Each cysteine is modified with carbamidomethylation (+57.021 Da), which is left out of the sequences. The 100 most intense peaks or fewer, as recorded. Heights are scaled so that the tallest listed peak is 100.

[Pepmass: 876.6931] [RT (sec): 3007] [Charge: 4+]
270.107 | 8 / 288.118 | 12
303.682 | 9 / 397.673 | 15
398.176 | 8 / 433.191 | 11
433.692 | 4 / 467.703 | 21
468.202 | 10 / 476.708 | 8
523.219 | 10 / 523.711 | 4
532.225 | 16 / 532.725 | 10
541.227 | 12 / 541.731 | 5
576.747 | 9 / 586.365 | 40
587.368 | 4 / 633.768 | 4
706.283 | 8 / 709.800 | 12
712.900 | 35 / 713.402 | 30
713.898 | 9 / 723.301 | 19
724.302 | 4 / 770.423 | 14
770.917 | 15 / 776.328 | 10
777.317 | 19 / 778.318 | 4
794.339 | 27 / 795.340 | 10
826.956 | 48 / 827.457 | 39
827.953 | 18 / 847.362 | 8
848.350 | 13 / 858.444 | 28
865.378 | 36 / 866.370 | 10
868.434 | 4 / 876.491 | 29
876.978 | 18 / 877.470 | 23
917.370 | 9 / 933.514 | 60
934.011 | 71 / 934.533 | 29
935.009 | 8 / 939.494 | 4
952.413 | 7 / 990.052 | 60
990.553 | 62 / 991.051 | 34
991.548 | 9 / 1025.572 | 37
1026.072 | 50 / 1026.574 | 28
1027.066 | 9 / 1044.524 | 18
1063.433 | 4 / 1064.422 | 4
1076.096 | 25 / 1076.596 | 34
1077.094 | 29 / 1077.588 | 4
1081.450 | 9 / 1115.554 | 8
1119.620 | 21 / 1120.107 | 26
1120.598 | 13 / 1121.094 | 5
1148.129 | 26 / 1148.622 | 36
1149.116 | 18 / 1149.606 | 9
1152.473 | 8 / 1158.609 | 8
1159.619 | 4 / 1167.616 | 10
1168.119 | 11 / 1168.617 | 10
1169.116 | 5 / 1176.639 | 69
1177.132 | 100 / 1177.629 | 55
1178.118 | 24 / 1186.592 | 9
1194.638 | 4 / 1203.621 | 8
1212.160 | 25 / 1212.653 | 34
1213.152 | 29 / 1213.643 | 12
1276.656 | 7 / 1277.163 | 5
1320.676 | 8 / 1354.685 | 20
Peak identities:
| m/z | ion |
|---|---|
| 586.37 | y(5) |
| 826.96 | y(15)^2+ |
| 933.51 | y(17)^2+ +NV |
| 990.05 | y(18)^2+ +I |
| 1119.62 | y(21)^2+ +TTG |
| 523.22 | b(5) |
| 723.30 | b(7) +EA |
| 794.34 | b(8) +A |
| 397.67 | b(8)^2+ |
| 865.38 | b(9) +A |
| 433.19 | b(9)^2+ |
| 633.77 | b(14)^2+ |
| 706.28 | b(7)-17 |
| 776.33 | b(8)-18 |
| 777.32 | b(8)-17 |
| 847.36 | b(9)-18 |
| 848.35 | b(9)-17 |
| 398.18 | b(8)^2+ M+1 |
| 433.69 | b(9)^2+ M+1 |
| 587.37 | y(5) M+1 |
| 724.30 | b(7) M+1 |
| 778.32 | b(8)-17 M+1 |
| 795.34 | b(8) M+1 |
| 827.46 | y(15)^2+ M+1 |
| 827.95 | y(15)^2+ M+2 |
| 934.01 | y(17)^2+ M+1 |
| 990.55 | y(18)^2+ M+1 |
| 991.05 | y(18)^2+ M+2 |
| 991.55 | y(18)^2+ M+3 |
Assignment: QHAGEEAAAAGGESTTGINVVDNGVTRPLDLNALR
Confidence: good
Not ruled out: none close
Precursor error: +0.9 ppm
Explained intensity: 35%
Source protein: Ribonucleoside-diphosphate reductase (DM43_2413, A0AA88Z2F8)
Stretches of unproven order: Q1-E5, E6-A7, A10-S14, T15-G17, N19-V20, V21-D30, L31-R35
Apparently also in the isolation window: TALNPAAAWPFPTGSRP (2+, m/z 877.46): y(8) 858.44, y(9) 1044.52, y(10) 1115.55, y(11) 1186.59, y(13) 1354.69

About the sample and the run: The sample material stems from Burkholderia sp. H5.7(2011). Conditions of this sample: strain: SRS-46; genome: SAMN08567954; material: cells; treatment: uranyl nitrate; dose: 1000 µM uranium; time: 1 day; medium: 4 M medium with 0.04% yeast extract. The enzyme used for digestion was trypsin. For these measurements the instrument was Q Exactive.